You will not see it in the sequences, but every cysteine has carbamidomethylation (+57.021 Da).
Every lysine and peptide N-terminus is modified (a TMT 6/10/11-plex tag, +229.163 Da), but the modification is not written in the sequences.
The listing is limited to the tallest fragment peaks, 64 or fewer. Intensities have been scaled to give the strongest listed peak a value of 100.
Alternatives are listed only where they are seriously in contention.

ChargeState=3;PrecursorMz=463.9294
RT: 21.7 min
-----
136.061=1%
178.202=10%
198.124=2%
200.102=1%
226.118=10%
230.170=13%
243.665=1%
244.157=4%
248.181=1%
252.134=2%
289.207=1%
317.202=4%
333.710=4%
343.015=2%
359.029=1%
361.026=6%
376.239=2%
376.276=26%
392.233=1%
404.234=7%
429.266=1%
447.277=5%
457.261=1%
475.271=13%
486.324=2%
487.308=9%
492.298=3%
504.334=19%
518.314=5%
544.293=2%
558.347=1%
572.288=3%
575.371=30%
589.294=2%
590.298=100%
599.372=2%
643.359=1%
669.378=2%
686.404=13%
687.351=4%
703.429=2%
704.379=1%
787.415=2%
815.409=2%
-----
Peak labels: 198.124 = internal-PQ-CO | 200.102 = internal-QA | 226.118 = internal-PQ | 230.170 = whole tag | 244.157 = y2-NH3++ | 289.207 = a1 | 317.202 = b1 | 376.239 = a2 | 376.276 = y1 | 392.233 = y5-NH3++ | 404.234 = b2 | 447.277 = a3 | 457.261 = b3-H2O | 475.271 = b3 | 486.324 = y2-H2O | 487.308 = y2-NH3 | 504.334 = y2 | 558.347 = y3-NH3 | 572.288 = b4-H2O | 575.371 = y3 | 590.298 = b4 | 686.404 = y4-NH3 | 687.351 = b5 | 703.429 = y4 | 787.415 = a6 | 815.409 = b6
Rank 1: SSADPQAQK (very strong, 99%)
Formula: C53[13C]8H102N14[15N]2O20
Monoisotopic mass: 1388.7665 Da
Precursor error: -0.1 ppm
Intensity explained: 85%
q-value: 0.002
Source protein: Heat shock 70 kDa protein 14 (Hspa14, Q99M31)
Position in protein: 74-82
Residues the ladder does not order: none

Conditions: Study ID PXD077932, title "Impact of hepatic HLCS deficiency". The sample originates from Mus musculus. Recorded for this sample: run type: fraction series; material: liver; genotype: Hlcs floxed; time: 24 h fasted; tmt mix: eGFP-injected control and iCre-injected Hlcs liver knockout; fraction: 19. Digestion was done with trypsin. MS instrument: Orbitrap Fusion Lumos | fragmentation: HCD.